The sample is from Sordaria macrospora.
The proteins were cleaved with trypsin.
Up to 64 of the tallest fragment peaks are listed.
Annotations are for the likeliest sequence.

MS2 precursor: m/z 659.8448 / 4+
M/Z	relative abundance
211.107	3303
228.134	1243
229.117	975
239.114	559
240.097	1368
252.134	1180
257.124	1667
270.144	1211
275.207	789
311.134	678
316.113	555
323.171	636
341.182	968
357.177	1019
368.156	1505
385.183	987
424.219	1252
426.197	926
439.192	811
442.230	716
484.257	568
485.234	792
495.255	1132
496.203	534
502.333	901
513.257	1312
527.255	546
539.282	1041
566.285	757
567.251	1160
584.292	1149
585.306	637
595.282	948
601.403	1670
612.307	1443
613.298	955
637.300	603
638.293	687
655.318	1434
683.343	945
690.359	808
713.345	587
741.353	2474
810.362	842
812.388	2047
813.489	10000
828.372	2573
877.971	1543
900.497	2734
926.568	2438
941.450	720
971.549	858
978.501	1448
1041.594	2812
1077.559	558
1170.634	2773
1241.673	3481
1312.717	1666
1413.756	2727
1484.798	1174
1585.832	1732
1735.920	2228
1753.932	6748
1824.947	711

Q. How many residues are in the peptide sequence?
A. Residue count: 25.

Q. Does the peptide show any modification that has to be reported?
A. Yes. Present: acetylation on the N-terminus.

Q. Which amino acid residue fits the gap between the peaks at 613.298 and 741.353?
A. The distance between the peaks is 128.055, which fits the residue mass of glutamine (Q), 128.059.

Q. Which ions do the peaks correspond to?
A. 275.21: y2 +KK; 502.33: y4 +NI; 601.40: y5 +V; 813.49: y7 +PD; 926.57: y8 +L; 1041.59: y9 +D; 1170.63: y10 +E; 1241.67: y11 +A; 1312.72: y12 +A; 1413.76: y13 +T; 1484.80: y14 +A; 1585.83: y15 +T; 1753.93: y17 +PA; 229.12: b2 +(+42.01)-SV; 357.18: b3 +Q; 485.23: b4 +Q; 613.30: b5 +Q; 741.35: b6 +Q; 812.39: b7 +A; 1735.92: y17-H2O; 211.11: b2-H2O; 595.28: b5-H2O; 228.13: internal-VQ; 252.13: internal-PAT-H2O; 257.12: internal-QQ; 270.14: internal-PAT; 316.11: internal-AED; 341.18: internal-APAT; 385.18: internal-QQQ; 426.20: internal-PDVN; 442.23: internal-DVNI; 539.28: internal-PDVNI

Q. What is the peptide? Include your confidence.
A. (+42.01)-SVQQQQAAPATATAAEDLPDVNIKK (99%)

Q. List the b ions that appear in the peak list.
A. b2, b3, b4, b5, b6 and b7.

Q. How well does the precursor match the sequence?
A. From the calculated m/z, 659.8436, an error of +1.8 ppm follows.

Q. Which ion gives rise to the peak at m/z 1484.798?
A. m/z 1484.798 is identified as y14, representing the last 14 residues (ATAAEDLPDVNIKK), charge 1+.

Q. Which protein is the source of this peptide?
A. Anthranilate phosphoribosyltransferase (SMACR_07336, A0A8S8ZID3), residues 2 to 26.